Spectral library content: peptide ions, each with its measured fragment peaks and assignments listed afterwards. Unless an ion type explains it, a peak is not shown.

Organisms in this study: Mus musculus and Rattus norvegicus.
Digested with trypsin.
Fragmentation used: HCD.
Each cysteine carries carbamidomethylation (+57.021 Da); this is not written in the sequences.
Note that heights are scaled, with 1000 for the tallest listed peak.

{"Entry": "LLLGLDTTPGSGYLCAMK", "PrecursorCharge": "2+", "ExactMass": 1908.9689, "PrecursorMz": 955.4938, "data": {"129.102": [233, "y1-H2O"], "130.086": [75, "y1-NH3"], "136.076": [211, "immonium Y"], "143.117": [44, "internal-LG-CO"], "147.113": [137, "y1"], "171.112": [62, "internal-LG"], "199.179": [312, "a2"], "201.124": [52, "internal-LD-CO"], "227.175": [366, "b2"], "229.119": [47, "internal-LD"], "261.123": [47, "y2-NH3"], "284.197": [214, "internal-LLG"], "286.138": [82, "internal-GLD"], "340.259": [51, "b3"], "369.284": [94, "a4"], "387.186": [59, "internal-GLDT"], "397.280": [175, "b4"], "399.223": [130, "internal-LGLD"], "509.217": [123, "y4"], "622.298": [91, "y5"], "842.398": [86, "y7"], "986.446": [82, "y9"], "1083.493": [1000, "y10"], "1184.537": [207, "y11"], "1285.591": [91, "y12"], "1286.581": [107, "y12 isotope"], "1400.612": [120, "y13"], "1401.615": [167, "y13 isotope"], "1570.702": [82, "y15"]}}
Est. probability: 99%

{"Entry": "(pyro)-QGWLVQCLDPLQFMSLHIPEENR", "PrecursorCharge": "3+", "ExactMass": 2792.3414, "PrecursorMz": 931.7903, "data": {"101.071": [41, "immonium Q"], "110.072": [42, "immonium H"], "120.081": [61, "immonium F"], "159.092": [66, "immonium W"], "175.119": [55, "y1"], "183.149": [47, "internal-PL-CO"], "185.164": [49, "internal-LV-CO"], "211.144": [45, "internal-PL"], "213.160": [22, "internal-LV"], "228.134": [35, "internal-VQ"], "289.096": [59, "internal-QC"], "289.162": [69, "y2"], "326.171": [28, "internal-LDP"], "327.145": [33, "a3"], "337.129": [24, "b3-H2O"], "339.203": [98, "internal-PLQ"], "341.217": [22, "internal-LVQ"], "355.139": [400, "b3"], "388.161": [31, "internal-VQC"], "389.148": [49, "internal-CLD"], "418.204": [46, "y3"], "440.228": [408, "a4"], "468.223": [606, "b4"], "486.271": [33, "internal-PLQF"], "517.208": [49, "internal-QCLD"], "539.299": [69, "a5"], "567.290": [180, "b5"], "617.309": [25, "internal-PLQFM"], "644.298": [1000, "y5"], "686.839": [45, "y11++"], "687.331": [30, "y11++ isotope"], "750.862": [29, "y12++"], "751.366": [30, "y12++ isotope"], "757.381": [176, "y6"], "807.405": [25, "y13++"], "847.424": [28, "y14-NH3++"], "855.387": [55, "b7"], "855.933": [399, "y14++"], "894.441": [211, "y7"], "913.444": [121, "y15++"], "969.988": [62, "y16++"], "1041.501": [25, "y17-NH3++"], "1050.006": [92, "y17++"], "1050.500": [135, "y17++ isotope"], "1094.548": [123, "y9"], "1105.033": [58, "y18-H2O++"], "1105.526": [191, "y18-NH3++"], "1114.035": [72, "y18++"], "1163.552": [29, "y19++"], "1225.607": [116, "y10"], "1372.666": [131, "y11"], "1500.712": [48, "y12"], "1710.860": [57, "y14"]}}
Est. probability: 99%

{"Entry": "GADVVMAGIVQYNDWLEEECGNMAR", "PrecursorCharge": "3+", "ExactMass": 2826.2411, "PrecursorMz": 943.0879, "data": {"101.072": [98, "a2"], "102.055": [88, "immonium E"], "129.066": [125, "b2"], "136.075": [204, "immonium Y"], "143.118": [82, "internal-GI-CO"], "159.091": [593, "immonium W"], "171.113": [63, "internal-GI"], "175.119": [322, "y1"], "215.139": [78, "internal-LE-CO"], "216.097": [54, "a3"], "228.134": [207, "internal-VQ"], "231.117": [57, "internal-VM"], "241.080": [56, "internal-EE-H2O"], "242.150": [111, "internal-AGI"], "243.134": [99, "internal-LE"], "244.093": [461, "b3"], "246.155": [198, "y2"], "259.093": [61, "internal-EE"], "260.104": [74, "internal-MAG"], "270.182": [65, "internal-GIV"], "274.117": [51, "internal-DW-CO"], "292.128": [72, "internal-QY"], "302.115": [54, "internal-DW"], "314.170": [60, "internal-DVV"], "315.166": [312, "a4"], "341.217": [77, "internal-IVQ"], "343.161": [507, "b4"], "373.188": [81, "internal-MAGI"], "377.194": [147, "y3"], "393.141": [67, "internal-YND"], "414.233": [129, "a5"], "416.156": [79, "internal-NDW"], "442.229": [225, "b5"], "474.204": [96, "y4-NH3"], "491.237": [118, "y4"], "521.200": [77, "internal-QYND"], "548.260": [380, "y5"], "573.269": [139, "b6"], "644.305": [162, "b7"], "701.321": [172, "b8"], "708.287": [588, "y6"], "786.411": [53, "a9"], "814.408": [196, "b9"], "819.323": [72, "y7-H2O"], "837.330": [505, "y7"], "913.471": [79, "b10"], "948.363": [73, "y8-H2O"], "949.367": [86, "y8-H2O isotope"], "966.370": [623, "y8"], "1077.402": [149, "y9-H2O"], "1078.390": [75, "y9-NH3"], "1095.415": [1000, "y9"], "1190.492": [56, "y10-H2O"], "1191.477": [51, "y10-NH3"], "1208.501": [614, "y10"], "1394.576": [139, "y11"], "1433.667": [65, "b14"], "1509.606": [68, "y12"], "1510.593": [77, "y12 isotope"], "1623.645": [125, "y13"], "1786.700": [63, "y14"]}}
Est. probability: 99%